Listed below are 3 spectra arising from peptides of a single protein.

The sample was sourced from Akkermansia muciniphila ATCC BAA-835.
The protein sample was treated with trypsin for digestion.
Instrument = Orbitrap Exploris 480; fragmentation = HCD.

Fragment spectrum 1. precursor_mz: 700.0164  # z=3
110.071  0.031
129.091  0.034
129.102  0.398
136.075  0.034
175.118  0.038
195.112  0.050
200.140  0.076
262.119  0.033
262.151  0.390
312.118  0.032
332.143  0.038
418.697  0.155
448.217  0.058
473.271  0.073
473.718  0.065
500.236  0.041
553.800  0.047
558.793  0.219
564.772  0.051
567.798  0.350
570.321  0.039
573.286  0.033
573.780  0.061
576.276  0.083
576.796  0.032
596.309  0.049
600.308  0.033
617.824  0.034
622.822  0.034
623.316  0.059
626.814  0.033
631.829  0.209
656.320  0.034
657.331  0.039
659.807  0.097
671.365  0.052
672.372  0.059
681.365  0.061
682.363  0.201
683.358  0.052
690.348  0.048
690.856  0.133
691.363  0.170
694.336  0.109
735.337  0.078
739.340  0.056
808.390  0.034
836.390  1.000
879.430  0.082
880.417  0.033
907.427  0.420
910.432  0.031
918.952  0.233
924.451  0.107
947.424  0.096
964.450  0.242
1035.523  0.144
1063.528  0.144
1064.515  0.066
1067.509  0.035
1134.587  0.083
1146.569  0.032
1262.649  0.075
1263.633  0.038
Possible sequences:
1) AYRESQTAKVQPYQADSR (prob. 99%)
Fragment annotation:
175.12 → y1
262.15 → y2
448.22 → y4
576.28 → y5
739.34 → y6
964.45 → y8
1063.53 → y9
596.31 → y10²⁺
682.36 → y12²⁺
735.34 → b6
836.39 → b7
418.70 → b7²⁺
907.43 → b8
1035.52 → b9
1134.59 → b10
567.80 → b10²⁺
1262.65 → b11
631.83 → b11²⁺
918.95 → b16²⁺
947.42 → y8-NH3
473.72 → y8-H2O²⁺
558.79 → b10-H2O²⁺
622.82 → b11-H2O²⁺
623.32 → b11-NH3²⁺
910.43 → b16-NH3²⁺
808.39 → a7
879.43 → a8
694.34 → precursor-NH3³⁺
200.14 → int. AK
136.08 → Y immonium

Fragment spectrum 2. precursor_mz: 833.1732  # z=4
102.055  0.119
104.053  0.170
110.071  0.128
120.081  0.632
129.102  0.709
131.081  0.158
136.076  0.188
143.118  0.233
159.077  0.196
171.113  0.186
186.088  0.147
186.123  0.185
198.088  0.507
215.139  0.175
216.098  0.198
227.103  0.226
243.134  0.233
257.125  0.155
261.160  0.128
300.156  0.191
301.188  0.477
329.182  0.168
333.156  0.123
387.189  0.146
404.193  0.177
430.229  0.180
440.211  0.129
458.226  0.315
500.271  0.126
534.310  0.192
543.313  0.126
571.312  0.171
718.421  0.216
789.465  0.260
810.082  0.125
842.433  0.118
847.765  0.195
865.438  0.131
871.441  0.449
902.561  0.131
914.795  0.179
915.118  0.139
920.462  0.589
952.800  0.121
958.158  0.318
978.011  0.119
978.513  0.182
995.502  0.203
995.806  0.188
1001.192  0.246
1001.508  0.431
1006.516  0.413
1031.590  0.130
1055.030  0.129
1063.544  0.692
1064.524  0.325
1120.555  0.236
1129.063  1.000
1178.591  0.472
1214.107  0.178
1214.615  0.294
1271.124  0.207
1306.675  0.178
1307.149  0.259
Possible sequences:
1) ASGLELFANAVMNGGGLKDHSNDELAAIMAGKK (prob. 99%)
Fragment annotation:
534.31 → y5
718.42 → y7
789.47 → y8
902.56 → y9
1031.59 → y10
978.01 → y19²⁺
1006.52 → y20²⁺
1063.54 → y21²⁺
1129.06 → y22²⁺
1178.59 → y23²⁺
1214.11 → y24²⁺
847.77 → y25³⁺
1306.68 → y26²⁺
871.44 → y26³⁺
920.46 → y27³⁺
958.16 → y28³⁺
1001.19 → y29³⁺
159.08 → b2
216.10 → b3
329.18 → b4
458.23 → b5
571.31 → b6
1271.12 → b25²⁺
129.10 → y1-H2O
1055.03 → y21-NH3²⁺
1120.56 → y22-NH3²⁺
198.09 → b3-H2O
440.21 → b5-H2O
131.08 → a2
301.19 → a4
430.23 → a5
543.31 → a6
143.12 → int. GL-CO
171.11 → int. GL
186.09 → int. AN
186.12 → int. GK
215.14 → int. LE-CO
243.13 → int. LE
257.13 → int. ANA
261.16 → int. LF
300.16 → int. GLE
333.16 → int. FAN
387.19 → int. SGLE
404.19 → int. FANA
102.06 → E immonium
104.05 → M immonium
110.07 → H immonium
120.08 → F immonium
978.51 → y19²⁺ M+1
1214.62 → y24²⁺ M+1

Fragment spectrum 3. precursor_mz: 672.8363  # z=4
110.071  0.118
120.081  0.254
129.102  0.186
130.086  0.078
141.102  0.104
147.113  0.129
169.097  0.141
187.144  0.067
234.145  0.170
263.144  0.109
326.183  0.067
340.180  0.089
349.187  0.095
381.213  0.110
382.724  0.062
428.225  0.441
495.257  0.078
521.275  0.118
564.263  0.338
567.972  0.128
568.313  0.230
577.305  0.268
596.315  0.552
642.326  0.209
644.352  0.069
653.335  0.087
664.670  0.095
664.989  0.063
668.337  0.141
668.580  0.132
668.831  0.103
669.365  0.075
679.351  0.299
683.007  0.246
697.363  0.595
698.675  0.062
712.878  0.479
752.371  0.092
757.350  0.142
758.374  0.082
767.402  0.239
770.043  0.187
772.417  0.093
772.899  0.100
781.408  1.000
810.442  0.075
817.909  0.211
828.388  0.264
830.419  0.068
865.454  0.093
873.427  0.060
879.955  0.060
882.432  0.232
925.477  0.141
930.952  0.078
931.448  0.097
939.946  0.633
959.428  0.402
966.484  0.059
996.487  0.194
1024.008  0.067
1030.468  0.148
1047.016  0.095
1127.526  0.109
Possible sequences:
1) RAEAPATLDETLRHPAMADFNFSK (prob. 99%)
Fragment annotation:
147.11 → y1
234.15 → y2
381.21 → y3
495.26 → y4
642.33 → y5
757.35 → y6
828.39 → y7
959.43 → y8
1030.47 → y9
1127.53 → y10
564.26 → y10²⁺
817.91 → y14²⁺
882.43 → y15²⁺
939.95 → y16²⁺
996.49 → y17²⁺
1047.02 → y18²⁺
428.23 → b4
263.14 → b5²⁺
596.32 → b6
697.36 → b7
349.19 → b7²⁺
810.44 → b8
925.48 → b9
712.88 → b13²⁺
781.41 → b14²⁺
521.28 → b14³⁺
865.45 → b16²⁺
577.31 → b16³⁺
966.48 → b18²⁺
1024.01 → b19²⁺
683.01 → b19³⁺
770.04 → b21³⁺
129.10 → y1-H2O
130.09 → y1-NH3
758.37 → y13-H2O²⁺
873.43 → y15-H2O²⁺
679.35 → b7-H2O
340.18 → b7-H2O²⁺
772.90 → b14-NH3²⁺
669.37 → a7
668.34 → precursor-H2O⁴⁺
668.58 → precursor-NH3⁴⁺
141.10 → int. AP-CO
169.10 → int. AP
110.07 → H immonium
120.08 → F immonium
668.83 → precursor-NH3⁴⁺ M+1

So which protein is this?
Peptidase M16 domain protein (Amuc_0576, B2UPD6).

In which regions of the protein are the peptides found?
AYRESQTAKVQPYQADSR (456-473), ASGLELFANAVMNGGGLKDHSNDELAAIMAGKK (537-569), RAEAPATLDETLRHPAMADFNFSK (706-729).

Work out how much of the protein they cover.
Coverage = 75/1442 residues = 5%.